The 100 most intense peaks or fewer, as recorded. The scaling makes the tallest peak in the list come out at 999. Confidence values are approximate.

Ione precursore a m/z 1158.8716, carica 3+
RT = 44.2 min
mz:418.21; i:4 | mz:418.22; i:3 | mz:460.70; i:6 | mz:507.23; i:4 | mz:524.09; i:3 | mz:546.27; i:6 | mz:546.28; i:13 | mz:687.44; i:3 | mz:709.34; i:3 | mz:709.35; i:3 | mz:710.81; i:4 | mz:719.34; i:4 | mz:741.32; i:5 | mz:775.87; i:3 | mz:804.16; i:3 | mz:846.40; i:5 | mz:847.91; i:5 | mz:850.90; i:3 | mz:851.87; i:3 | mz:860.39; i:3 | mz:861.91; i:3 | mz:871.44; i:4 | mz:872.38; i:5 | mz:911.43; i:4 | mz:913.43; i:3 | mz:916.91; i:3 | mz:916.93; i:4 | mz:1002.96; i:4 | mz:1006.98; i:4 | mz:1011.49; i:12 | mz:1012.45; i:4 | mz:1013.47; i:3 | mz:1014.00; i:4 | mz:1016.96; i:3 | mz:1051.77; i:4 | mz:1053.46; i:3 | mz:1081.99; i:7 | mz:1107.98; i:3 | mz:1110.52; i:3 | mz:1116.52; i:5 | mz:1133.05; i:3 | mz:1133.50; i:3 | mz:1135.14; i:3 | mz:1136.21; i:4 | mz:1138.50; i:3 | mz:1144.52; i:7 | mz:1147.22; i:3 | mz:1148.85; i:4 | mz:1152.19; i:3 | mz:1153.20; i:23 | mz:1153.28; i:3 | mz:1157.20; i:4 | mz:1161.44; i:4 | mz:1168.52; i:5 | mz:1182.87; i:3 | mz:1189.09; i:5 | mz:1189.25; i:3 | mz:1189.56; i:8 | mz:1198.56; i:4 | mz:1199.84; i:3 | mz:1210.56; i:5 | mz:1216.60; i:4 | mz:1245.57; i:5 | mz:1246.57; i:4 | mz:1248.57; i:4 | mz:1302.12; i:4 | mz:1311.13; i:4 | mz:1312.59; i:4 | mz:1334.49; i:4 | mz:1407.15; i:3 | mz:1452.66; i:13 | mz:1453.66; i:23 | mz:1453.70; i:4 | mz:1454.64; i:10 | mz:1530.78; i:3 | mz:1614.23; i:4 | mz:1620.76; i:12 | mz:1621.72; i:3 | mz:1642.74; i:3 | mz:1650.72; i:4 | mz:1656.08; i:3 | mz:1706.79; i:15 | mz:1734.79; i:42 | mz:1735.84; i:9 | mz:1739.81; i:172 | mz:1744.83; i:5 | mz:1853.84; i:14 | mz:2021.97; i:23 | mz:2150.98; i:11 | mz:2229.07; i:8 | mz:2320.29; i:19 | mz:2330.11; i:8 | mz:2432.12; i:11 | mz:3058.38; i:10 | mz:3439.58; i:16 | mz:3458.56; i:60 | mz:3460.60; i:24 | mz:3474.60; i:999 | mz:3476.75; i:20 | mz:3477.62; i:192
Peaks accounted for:
418.22	y3
546.28	y4
709.34	y5
1144.52	y9
1245.57	y10
1642.74	y14
1739.81	y15
1853.84	y16
2021.97	y18
1011.49	y18 2+
1189.09	y21 2+
741.32	b6
911.43	b8
1210.56	b11
1452.66	b13
1620.76	b15
1734.79	b16
2229.07	b21
2330.11	b22
1621.72	b29 2+
861.91	y15-NH3 2+
1002.96	y18-NH3 2+
1302.12	y24-NH3 2+
1006.98	b19-NH3 2+
1246.57	y10 isotope
1453.66	b13 isotope
Peptide matches:
1. AWMTHNLGADINQPANPPTQATTGNYYQWGR via the M+1 peak	weak, 60%
2. none of these	weak, 40%

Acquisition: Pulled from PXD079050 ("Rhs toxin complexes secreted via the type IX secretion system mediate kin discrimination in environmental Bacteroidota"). This sample is of Chryseobacterium nematophagum origin. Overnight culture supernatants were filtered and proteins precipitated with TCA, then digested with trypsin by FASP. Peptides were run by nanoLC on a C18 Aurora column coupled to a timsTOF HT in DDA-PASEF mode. Conditions of this sample: material: culture supernatant (secreted proteins); genotype: wild type; time: overnight culture; extract: TCA precipitation. The enzyme used for digestion was trypsin. Tandem mass spectra were obtained on timsTOF HT.